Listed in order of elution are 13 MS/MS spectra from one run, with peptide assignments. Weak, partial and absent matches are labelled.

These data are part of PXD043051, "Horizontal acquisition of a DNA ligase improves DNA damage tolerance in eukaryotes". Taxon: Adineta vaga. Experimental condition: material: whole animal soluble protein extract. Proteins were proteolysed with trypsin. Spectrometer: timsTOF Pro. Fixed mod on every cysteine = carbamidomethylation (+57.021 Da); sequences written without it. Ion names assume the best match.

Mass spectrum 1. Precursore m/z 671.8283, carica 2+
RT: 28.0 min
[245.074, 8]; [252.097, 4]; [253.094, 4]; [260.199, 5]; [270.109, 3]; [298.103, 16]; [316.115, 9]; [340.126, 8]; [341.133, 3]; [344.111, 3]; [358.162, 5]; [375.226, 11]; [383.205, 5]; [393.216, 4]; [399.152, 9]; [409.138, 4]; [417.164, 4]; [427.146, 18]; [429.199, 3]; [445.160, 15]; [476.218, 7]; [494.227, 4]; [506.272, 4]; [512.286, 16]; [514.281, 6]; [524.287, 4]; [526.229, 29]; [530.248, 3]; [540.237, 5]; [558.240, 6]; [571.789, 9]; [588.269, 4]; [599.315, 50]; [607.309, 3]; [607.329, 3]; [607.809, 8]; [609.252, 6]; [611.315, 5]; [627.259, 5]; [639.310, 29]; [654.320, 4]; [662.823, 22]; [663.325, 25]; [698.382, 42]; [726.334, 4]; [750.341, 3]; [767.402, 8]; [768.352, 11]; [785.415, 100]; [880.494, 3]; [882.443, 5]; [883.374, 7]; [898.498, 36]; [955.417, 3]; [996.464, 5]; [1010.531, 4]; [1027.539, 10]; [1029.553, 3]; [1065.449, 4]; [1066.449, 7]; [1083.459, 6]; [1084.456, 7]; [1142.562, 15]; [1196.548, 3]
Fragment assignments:
- int. HD, 253.09
- y(2), 260.20
- b(3)-18, 298.10
- b(3), 316.12
- int. SHD, 340.13
- int. DEL, 358.16
- y(3), 375.23
- y(7)^2+, 393.22
- a(4), 417.16
- b(4)-18, 427.15
- int. ADEL, 429.20
- b(4), 445.16
- y(4), 512.29
- y(9)^2+, 514.28
- a(5), 530.25
- b(5)-18, 540.24
- b(5), 558.24
- y(10)^2+, 571.79
- y(5), 599.32
- y(11)^2+, 607.31
- b(6)-18, 627.26
- prec-18^2+, 662.82
- prec-17^2+, 663.33
- y(6), 698.38
- b(7)-18, 726.33
- y(7)-18, 767.40
- y(7), 785.42
- y(8)-18, 880.49
- y(8), 898.50
- y(9)-17, 1010.53
- y(9), 1027.54
- b(10)-18, 1065.45
- b(10), 1083.46
- b(10) M+1, 1084.46
- y(10), 1142.56
- b(11), 1196.55
Possible peptides:
#1 EADELSVSHDIK (99%)

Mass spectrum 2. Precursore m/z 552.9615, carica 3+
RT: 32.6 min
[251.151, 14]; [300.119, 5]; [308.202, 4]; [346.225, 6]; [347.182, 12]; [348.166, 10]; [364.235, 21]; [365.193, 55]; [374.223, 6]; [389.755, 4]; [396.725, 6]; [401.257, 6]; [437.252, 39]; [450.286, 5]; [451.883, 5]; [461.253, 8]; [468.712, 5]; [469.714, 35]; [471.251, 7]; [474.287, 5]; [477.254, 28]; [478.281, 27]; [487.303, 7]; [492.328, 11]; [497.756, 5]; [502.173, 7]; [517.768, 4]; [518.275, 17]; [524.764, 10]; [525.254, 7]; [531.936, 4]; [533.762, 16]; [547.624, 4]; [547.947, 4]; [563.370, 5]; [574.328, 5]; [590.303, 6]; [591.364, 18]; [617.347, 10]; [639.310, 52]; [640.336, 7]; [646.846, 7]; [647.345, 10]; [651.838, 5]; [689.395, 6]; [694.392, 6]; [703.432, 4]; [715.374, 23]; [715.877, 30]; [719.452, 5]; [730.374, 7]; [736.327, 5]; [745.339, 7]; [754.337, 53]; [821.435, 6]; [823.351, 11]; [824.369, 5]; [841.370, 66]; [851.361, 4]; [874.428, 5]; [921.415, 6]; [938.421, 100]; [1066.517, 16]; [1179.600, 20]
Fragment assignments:
- int. LH, 251.15
- int. PSD, 300.12
- b(3)-18, 347.18
- b(3)-17, 348.17
- int. LHI, 364.24
- b(3), 365.19
- y(3), 437.25
- a(4), 450.29
- b(4)-17, 461.25
- y(8)^2+, 469.71
- y(12)^3+, 477.25
- b(4), 478.28
- int. HIIK, 492.33
- y(9)-17^2+, 525.25
- y(9)^2+, 533.76
- a(5), 563.37
- y(10)^2+, 590.30
- b(5), 591.36
- y(5), 639.31
- y(11)^2+, 646.85
- y(11)^2+ M+1, 647.35
- y(12)^2+, 715.37
- y(12)^2+ M+1, 715.88
- b(6), 719.45
- y(6)-18, 736.33
- y(6), 754.34
- y(7)-18, 823.35
- y(7), 841.37
- y(8), 938.42
- y(9), 1066.52
- y(10), 1179.60
Possible peptides:
#1 NLHIIKPSDSDYVR (99%)

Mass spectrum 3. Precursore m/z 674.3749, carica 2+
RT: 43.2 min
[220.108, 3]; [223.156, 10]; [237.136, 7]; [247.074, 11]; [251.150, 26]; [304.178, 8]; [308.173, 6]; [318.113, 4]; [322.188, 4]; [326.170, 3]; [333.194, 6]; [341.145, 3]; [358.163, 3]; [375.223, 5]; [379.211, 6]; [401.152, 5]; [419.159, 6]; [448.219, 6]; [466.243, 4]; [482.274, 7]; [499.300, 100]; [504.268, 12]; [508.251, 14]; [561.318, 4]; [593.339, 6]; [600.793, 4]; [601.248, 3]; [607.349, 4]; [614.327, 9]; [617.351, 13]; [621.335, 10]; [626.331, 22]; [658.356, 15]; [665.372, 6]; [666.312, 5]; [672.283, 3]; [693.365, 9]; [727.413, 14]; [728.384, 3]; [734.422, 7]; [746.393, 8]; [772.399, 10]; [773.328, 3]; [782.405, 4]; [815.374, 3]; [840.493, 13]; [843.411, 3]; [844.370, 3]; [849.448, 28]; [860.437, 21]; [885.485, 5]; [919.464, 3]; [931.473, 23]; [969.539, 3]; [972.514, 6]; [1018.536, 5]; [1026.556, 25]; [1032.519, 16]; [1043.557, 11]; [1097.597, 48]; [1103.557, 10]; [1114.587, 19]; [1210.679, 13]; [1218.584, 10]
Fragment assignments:
- a(2), 223.16
- b(2), 251.15
- b(3)-18, 304.18
- b(3), 322.19
- int. IDP, 326.17
- b(4), 379.21
- y(4)-17, 482.27
- y(4), 499.30
- b(5), 508.25
- a(6), 593.34
- y(5), 614.33
- b(6), 621.34
- prec-18^2+, 665.37
- y(6), 727.41
- b(7), 734.42
- y(7), 840.49
- b(8), 849.45
- y(8), 969.54
- y(9), 1026.56
- y(10), 1097.60
- y(11), 1210.68
Possible peptides:
#1 HLAGELIDPNIR (99%)
Likely interfering peptide: MDATANELEDIK (2+), giving b(2) 247.07, b(3) 318.11, y(3) 375.22, b(4) 419.16, y(4) 504.27, y(5) 617.35, y(6) 746.39, y(7) 860.44, y(8) 931.47, y(9) 1032.52, y(10) 1103.56, y(11) 1218.58

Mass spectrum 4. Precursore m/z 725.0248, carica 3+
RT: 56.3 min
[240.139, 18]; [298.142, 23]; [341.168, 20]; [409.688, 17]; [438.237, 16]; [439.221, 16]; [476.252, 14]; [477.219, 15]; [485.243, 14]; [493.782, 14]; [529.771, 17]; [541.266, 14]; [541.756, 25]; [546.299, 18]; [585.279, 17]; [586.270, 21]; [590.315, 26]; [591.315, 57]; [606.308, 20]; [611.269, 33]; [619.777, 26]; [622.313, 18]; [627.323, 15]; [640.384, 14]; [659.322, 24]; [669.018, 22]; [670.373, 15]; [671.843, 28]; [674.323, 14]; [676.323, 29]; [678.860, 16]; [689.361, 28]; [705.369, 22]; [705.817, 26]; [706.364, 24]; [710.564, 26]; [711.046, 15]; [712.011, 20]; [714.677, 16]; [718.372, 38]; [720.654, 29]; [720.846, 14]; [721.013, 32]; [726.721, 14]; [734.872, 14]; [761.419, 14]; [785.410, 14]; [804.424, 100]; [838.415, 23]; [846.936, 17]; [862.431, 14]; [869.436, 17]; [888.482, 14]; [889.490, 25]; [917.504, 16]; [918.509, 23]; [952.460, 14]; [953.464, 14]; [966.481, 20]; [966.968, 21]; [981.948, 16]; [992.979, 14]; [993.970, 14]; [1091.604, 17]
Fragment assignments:
- int. PEA, 298.14
- y(4)-18, 476.25
- b(5), 541.27
- b(10)^2+, 541.76
- y(10)^2+, 546.30
- b(11)^2+, 585.28
- y(5), 591.32
- b(12)-18^2+, 619.78
- y(12)-18^2+, 659.32
- b(13)-18^2+, 676.32
- y(6), 705.37
- b(14)^2+, 734.87
- y(7), 804.42
- b(8), 838.42
- y(8), 917.50
- b(9), 953.46
Possible peptides:
#1 KPEEGPSIDESSIVNPEAFK (90%)

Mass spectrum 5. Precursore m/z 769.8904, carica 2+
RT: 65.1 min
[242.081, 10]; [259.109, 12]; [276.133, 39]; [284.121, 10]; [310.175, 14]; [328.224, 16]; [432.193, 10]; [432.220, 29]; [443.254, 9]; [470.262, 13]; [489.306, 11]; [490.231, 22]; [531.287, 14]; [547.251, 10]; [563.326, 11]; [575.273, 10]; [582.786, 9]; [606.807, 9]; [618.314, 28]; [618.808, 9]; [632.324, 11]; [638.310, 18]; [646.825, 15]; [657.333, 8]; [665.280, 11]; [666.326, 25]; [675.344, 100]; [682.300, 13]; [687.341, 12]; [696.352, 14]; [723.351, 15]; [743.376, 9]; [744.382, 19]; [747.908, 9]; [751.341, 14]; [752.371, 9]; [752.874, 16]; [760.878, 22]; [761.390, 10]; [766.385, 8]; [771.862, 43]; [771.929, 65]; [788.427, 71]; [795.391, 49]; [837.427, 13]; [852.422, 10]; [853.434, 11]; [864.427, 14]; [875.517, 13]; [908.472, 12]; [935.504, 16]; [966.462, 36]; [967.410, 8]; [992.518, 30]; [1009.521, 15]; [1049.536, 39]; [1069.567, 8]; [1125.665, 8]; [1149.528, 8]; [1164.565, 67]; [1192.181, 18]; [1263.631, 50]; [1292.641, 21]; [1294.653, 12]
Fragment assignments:
- b(2)-17, 259.11
- b(2), 276.13
- y(3), 432.22
- b(4), 490.23
- y(4), 531.29
- b(5), 547.25
- y(11)^2+, 582.79
- y(5), 618.31
- y(12)^2+, 632.32
- y(6)-18, 657.33
- y(6), 675.34
- y(13)-18^2+, 687.34
- y(13)^2+, 696.35
- a(7), 723.35
- b(7), 751.34
- prec-18^2+, 760.88
- y(7), 788.43
- b(8), 864.43
- y(8), 935.50
- y(9), 992.52
- y(10), 1049.54
- y(11), 1164.57
- y(12), 1263.63
Possible peptides:
#1 FQVDGGFLGSVEQR (99%)

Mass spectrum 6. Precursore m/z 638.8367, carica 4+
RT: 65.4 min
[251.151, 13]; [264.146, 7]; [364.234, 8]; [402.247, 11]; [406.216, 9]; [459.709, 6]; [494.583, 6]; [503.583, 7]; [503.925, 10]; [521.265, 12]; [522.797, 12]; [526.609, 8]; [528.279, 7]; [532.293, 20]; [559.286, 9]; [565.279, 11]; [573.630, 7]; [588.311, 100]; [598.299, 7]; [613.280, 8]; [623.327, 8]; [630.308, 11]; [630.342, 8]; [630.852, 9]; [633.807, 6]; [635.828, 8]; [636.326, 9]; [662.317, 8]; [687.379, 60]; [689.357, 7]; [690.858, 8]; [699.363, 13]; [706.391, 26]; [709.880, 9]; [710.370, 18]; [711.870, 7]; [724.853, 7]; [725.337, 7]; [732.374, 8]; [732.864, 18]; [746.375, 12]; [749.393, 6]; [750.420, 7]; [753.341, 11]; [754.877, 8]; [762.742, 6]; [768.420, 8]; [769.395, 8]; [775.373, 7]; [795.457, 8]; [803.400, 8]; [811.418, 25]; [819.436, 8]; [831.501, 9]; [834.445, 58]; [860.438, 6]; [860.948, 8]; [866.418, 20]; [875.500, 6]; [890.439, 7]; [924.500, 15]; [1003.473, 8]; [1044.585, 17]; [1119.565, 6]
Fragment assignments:
- b(2), 251.15
- b(3), 364.23
- y(4), 402.25
- b(13)^3+, 503.58
- y(10)^2+, 522.80
- b(15)^3+, 573.63
- y(6), 588.31
- b(10)-18^2+, 598.30
- b(11)^2+, 635.83
- b(11)^2+ M+1, 636.33
- y(7), 687.38
- b(6)-17, 689.36
- b(6), 706.39
- y(14)-18^2+, 709.88
- y(14)-17^2+, 710.37
- b(13)-17^2+, 746.38
- b(13)^2+, 754.88
- b(14)^2+, 803.40
- y(8), 834.45
- b(7), 866.42
- b(8), 1003.47
- y(10), 1044.59
Possible peptides:
#1 IHLDNLCHLPGHTPIFVGEIGGR (99%)

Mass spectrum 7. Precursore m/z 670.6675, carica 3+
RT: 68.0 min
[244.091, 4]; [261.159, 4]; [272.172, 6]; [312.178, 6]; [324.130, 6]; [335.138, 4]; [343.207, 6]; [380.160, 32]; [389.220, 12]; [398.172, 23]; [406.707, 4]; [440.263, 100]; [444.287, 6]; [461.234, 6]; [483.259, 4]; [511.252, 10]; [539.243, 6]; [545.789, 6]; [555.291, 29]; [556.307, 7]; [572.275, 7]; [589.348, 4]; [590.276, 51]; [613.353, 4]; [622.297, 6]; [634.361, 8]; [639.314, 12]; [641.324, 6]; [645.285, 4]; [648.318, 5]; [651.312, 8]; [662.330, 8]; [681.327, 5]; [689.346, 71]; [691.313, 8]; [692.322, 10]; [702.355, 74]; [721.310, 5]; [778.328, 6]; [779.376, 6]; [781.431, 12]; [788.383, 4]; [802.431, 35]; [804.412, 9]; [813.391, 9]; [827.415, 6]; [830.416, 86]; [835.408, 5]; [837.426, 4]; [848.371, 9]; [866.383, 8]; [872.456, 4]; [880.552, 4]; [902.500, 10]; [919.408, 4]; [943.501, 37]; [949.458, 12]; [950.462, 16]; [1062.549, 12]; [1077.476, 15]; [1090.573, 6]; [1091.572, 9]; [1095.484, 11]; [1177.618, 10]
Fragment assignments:
- b(2), 244.09
- y(3), 261.16
- int. DHA, 324.13
- b(6)^2+, 398.17
- y(5), 461.23
- b(10)-18^2+, 539.24
- y(6)-18, 572.28
- y(6), 590.28
- y(7), 689.35
- b(13)-17^2+, 702.36
- b(6)-17, 778.33
- y(8), 802.43
- y(16)^2+, 827.42
- b(7)-18, 848.37
- b(7), 866.38
- b(8)-18, 919.41
- b(10)-18, 1077.48
- b(10), 1095.48
Possible peptides:
#1 ENIWDHAAGTIIVEEAGGK (99%)

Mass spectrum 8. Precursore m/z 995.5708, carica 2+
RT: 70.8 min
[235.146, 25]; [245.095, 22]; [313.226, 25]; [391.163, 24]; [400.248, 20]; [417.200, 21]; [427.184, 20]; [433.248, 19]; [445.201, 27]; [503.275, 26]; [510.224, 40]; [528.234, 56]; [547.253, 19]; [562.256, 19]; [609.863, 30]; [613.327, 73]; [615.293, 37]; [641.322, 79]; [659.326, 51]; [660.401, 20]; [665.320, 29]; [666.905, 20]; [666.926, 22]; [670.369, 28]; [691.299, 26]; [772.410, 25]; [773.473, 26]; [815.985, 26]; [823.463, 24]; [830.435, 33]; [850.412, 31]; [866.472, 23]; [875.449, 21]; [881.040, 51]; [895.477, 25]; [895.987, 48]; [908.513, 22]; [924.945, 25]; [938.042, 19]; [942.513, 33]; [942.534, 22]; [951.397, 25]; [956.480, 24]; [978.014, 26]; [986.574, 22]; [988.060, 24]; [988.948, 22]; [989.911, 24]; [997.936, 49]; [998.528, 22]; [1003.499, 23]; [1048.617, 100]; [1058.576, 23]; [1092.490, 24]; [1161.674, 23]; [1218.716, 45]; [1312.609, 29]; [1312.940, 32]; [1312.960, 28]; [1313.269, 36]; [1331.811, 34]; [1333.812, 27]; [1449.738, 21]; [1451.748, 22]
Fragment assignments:
- a(4), 417.20
- b(4)-18, 427.18
- b(4), 445.20
- b(5)-18, 528.23
- y(11)^2+, 609.86
- y(5), 613.33
- b(6)-18, 641.32
- b(6), 659.33
- b(7), 772.41
- y(14)^2+, 773.47
- y(7), 823.46
- y(17)^2+, 938.04
- b(9), 942.51
- prec-18^2+, 986.57
- y(9), 1048.62
- y(11), 1218.72
- y(12), 1331.81
Possible peptides:
#1 DDLTTLIGLPKPIHESIK (90%)

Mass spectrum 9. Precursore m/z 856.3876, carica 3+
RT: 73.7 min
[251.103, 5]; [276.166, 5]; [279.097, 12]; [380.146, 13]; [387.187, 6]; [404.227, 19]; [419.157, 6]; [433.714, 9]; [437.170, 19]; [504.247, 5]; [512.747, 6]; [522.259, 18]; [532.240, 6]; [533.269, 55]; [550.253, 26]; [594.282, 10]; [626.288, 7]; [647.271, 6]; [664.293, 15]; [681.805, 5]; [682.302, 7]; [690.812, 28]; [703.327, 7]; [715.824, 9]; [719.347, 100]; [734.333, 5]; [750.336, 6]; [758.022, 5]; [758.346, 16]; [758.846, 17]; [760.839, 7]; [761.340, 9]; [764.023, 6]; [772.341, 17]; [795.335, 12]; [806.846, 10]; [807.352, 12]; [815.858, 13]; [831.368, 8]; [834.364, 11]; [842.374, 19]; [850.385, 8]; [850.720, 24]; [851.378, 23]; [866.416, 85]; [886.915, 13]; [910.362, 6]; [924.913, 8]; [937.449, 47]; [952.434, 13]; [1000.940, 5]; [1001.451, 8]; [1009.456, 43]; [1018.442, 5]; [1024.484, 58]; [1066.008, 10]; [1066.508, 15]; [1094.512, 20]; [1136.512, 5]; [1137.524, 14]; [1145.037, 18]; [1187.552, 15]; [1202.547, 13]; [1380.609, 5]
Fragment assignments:
- a(2), 251.10
- y(2), 276.17
- b(2), 279.10
- b(3), 380.15
- int. DTGI, 387.19
- y(3), 404.23
- b(4)-18, 419.16
- y(6)^2+, 433.71
- b(4), 437.17
- y(8)^2+, 512.75
- a(5), 522.26
- b(5)-18, 532.24
- y(4), 533.27
- b(5), 550.25
- y(9)^2+, 594.28
- b(11)^2+, 626.29
- b(6)-17, 647.27
- b(6), 664.29
- b(12)-18^2+, 681.81
- b(12)-17^2+, 682.30
- b(12)^2+, 690.81
- y(11)^2+, 715.82
- y(5), 719.35
- b(13)^2+, 772.34
- b(7), 795.34
- b(14)-18^2+, 806.85
- b(14)-17^2+, 807.35
- b(14)^2+, 815.86
- b(15)-18^2+, 842.37
- prec-18^3+, 850.39
- prec-17^3+, 850.72
- b(15)^2+, 851.38
- y(6), 866.42
- y(14)^2+, 886.92
- b(8), 910.36
- b(16)^2+, 924.91
- y(7), 937.45
- y(15)^2+, 952.43
- y(16)-17^2+, 1000.94
- y(16)-17^2+ M+1, 1001.45
- y(16)^2+, 1009.46
- y(8), 1024.48
- y(17)^2+, 1066.01
- y(17)^2+ M+1, 1066.51
- y(18)^2+, 1094.51
- y(19)-17^2+, 1136.51
- b(10), 1137.52
- y(19)^2+, 1145.04
- y(9), 1187.55
- y(20)^2+, 1202.55
- b(12), 1380.61
Possible peptides:
#1 YDTGINMDKVNEYSAFWEQTR (99%)

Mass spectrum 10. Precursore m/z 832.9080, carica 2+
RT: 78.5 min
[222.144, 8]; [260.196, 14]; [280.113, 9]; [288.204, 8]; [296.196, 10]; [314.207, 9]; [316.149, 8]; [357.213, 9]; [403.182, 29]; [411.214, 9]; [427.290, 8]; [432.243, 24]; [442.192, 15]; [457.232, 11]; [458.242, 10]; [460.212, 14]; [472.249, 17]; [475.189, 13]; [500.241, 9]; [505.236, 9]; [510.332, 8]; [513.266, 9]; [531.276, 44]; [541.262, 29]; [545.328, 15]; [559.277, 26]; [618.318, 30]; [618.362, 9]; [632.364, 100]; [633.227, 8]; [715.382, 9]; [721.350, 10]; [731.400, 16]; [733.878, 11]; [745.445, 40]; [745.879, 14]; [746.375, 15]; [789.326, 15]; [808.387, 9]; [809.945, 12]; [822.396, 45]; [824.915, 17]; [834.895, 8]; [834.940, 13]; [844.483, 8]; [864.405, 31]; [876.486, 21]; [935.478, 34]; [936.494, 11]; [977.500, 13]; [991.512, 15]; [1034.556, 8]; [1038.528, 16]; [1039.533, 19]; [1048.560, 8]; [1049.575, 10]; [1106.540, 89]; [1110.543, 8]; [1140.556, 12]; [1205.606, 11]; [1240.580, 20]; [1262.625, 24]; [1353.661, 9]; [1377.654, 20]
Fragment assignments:
- y(2), 260.20
- int. ISL-18, 296.20
- int. ISL, 314.21
- int. SID, 316.15
- y(3)-18, 357.21
- b(4), 403.18
- y(4), 432.24
- b(5)-18, 442.19
- a(6), 531.28
- b(6)-18, 541.26
- y(5), 545.33
- b(6), 559.28
- y(6), 632.36
- y(7), 745.45
- y(14)^2+, 745.88
- y(14)^2+ M+1, 746.38
- b(8), 789.33
- y(8), 876.49
- y(9), 991.51
- y(10), 1106.54
- y(11), 1205.61
- y(12), 1262.63
- y(13), 1377.65
Possible peptides:
#1 SSIDGVDDMISLGDLK (99%)

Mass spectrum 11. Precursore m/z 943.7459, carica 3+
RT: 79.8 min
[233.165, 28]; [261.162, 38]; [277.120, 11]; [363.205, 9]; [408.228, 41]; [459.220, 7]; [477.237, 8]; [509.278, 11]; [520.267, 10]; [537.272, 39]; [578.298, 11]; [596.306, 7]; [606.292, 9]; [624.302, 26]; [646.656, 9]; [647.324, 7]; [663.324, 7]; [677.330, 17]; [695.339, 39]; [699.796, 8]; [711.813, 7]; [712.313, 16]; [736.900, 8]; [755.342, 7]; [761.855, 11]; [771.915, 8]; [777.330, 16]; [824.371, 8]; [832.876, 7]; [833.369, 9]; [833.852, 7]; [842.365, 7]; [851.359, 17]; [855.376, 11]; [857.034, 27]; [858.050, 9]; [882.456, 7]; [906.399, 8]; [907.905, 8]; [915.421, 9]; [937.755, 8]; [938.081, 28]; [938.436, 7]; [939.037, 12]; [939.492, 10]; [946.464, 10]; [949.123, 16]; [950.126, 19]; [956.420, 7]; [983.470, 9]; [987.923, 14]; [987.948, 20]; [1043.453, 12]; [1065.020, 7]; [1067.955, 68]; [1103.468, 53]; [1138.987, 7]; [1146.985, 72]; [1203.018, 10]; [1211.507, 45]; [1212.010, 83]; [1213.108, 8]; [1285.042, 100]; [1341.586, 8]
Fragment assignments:
- a(2), 233.17
- b(2), 261.16
- int. FE, 277.12
- b(3), 408.23
- int. LFES, 477.24
- a(4), 509.28
- b(4), 537.27
- a(5), 596.31
- b(5)-18, 606.29
- b(5), 624.30
- b(6)-18, 677.33
- b(6), 695.34
- y(12)^2+, 711.81
- y(6), 755.34
- y(7)-18, 824.37
- y(14)^2+, 832.88
- y(7), 842.37
- b(7), 855.38
- y(21)^3+, 857.03
- y(15)^2+, 906.40
- prec-18^3+, 937.76
- prec-17^3+, 938.08
- y(8), 956.42
- y(16)^2+, 987.95
- y(9), 1043.45
- y(17)^2+, 1067.96
- y(18)^2+, 1103.47
- b(19)-18^2+, 1138.99
- y(19)^2+, 1146.99
- y(20)-17^2+, 1203.02
- y(20)^2+, 1211.51
- y(20)^2+ M+1, 1212.01
- y(21)^2+, 1285.04
- y(22)^2+, 1341.59
Possible peptides:
#1 FLFESACYFLEHNQSNSGYDLCK (99%)

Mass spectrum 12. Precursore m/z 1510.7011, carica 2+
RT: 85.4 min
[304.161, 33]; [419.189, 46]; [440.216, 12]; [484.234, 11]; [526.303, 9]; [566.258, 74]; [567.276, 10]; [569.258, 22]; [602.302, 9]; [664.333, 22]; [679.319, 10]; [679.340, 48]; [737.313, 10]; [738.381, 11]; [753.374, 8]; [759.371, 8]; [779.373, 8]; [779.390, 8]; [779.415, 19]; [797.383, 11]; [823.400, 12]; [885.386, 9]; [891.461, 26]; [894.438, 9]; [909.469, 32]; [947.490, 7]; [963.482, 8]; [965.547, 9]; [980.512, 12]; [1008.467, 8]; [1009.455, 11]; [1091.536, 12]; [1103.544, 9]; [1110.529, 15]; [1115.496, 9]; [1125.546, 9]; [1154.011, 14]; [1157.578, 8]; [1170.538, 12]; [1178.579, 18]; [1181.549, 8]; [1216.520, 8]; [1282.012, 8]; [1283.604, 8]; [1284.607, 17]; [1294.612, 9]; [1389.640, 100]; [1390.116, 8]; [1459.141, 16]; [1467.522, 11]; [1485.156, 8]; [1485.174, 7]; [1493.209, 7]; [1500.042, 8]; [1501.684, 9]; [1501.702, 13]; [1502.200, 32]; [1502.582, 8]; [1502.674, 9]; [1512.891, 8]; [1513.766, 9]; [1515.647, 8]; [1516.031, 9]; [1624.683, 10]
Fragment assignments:
- y(2), 304.16
- y(3), 419.19
- int. IPDN, 440.22
- y(4), 566.26
- b(5), 569.26
- b(6)-18, 664.33
- y(5), 679.34
- b(8)-18, 891.46
- b(8), 909.47
- b(9)-17, 963.48
- b(9), 980.51
- y(8), 1008.47
- b(10)-18, 1091.54
- y(9)-18, 1103.54
- y(10), 1178.58
- y(23)^2+, 1283.60
- y(25)^2+, 1389.64
- prec-18^2+, 1501.70
- prec-17^2+, 1502.20
Possible peptides:
#1 EIPDNINIAESTTNNTDGLDDVIFDER (90%)

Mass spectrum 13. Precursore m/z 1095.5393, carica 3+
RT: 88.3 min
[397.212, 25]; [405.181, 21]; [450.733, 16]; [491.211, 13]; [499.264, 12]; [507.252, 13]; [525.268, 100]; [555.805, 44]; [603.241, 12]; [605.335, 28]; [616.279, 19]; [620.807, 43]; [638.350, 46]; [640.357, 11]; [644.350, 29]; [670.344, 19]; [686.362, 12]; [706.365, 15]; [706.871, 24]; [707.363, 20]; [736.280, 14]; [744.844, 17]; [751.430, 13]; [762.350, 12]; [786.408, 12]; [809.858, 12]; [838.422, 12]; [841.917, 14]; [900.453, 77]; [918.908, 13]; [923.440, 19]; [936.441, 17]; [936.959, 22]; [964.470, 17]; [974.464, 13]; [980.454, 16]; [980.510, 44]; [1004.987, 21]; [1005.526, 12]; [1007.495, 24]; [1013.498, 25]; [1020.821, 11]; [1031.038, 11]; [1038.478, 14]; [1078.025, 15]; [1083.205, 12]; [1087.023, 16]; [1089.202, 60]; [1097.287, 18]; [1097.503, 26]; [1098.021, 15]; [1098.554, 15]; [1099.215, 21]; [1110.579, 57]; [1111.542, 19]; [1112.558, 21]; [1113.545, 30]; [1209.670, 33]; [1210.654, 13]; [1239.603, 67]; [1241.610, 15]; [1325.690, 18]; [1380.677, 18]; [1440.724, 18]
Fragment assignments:
- y(3), 397.21
- y(4)-18, 507.25
- y(4), 525.27
- y(5), 638.35
- y(6), 751.43
- b(7), 786.41
- b(8), 900.45
- y(8), 980.51
- y(18)^2+, 1038.48
- b(10), 1110.58
- b(11), 1209.67
Possible peptides:
#1 FPQIAQTNPIVDSPDGYSVQM[+15.9949]NDLIQYSK (50%)
#2 FPQIAQTNPIVDSP[+15.9949]DGYSVQMNDLIQYSK (40%)
These differ only in where the modification sits.